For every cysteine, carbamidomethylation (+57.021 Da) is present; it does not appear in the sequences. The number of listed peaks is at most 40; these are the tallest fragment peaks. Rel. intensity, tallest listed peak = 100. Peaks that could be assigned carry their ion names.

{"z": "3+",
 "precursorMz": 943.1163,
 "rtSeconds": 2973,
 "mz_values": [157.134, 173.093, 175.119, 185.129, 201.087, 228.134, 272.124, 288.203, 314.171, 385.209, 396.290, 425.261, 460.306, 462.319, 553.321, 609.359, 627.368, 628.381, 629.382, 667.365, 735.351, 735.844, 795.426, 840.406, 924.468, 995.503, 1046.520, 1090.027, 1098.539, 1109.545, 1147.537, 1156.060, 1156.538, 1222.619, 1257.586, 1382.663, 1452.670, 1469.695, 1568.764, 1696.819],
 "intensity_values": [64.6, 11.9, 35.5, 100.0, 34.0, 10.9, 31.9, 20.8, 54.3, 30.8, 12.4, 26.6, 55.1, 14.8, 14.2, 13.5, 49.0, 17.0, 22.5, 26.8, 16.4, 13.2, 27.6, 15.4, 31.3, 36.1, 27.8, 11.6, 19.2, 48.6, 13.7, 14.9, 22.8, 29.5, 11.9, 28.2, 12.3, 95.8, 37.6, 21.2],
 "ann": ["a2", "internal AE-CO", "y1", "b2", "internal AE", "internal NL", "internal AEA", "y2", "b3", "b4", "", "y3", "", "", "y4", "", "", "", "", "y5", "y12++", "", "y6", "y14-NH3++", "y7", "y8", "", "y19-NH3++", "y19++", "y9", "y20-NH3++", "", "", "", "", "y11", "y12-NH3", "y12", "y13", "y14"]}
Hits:
1. LAEAMDSGQNLQVSCLNAEQNQHLR selected as M+1 0.90
Theoretical neutral mass: 2825.3185 Da
Bonds covered: 17 of 24
From protein: Hydroxyproline dehydrogenase (PRODH2, Q9UF12)
Residues: 191-215
Taxon: Homo sapiens
Neutral mass: 2826.327 Da (M+1 peak)
Order not shown by the fragments: L1-A2, M5-D6, S7-L11, C15-L16

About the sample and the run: The sample under study is from Homo sapiens. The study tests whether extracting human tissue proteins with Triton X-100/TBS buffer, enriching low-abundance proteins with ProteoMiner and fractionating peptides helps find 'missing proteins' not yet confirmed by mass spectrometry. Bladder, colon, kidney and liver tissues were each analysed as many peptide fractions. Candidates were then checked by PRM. Sample details: material: liver tissue; method: LC-MS/MS, Q Exactive HF. The digesting enzyme was trypsin. Fragmentation used: HCD.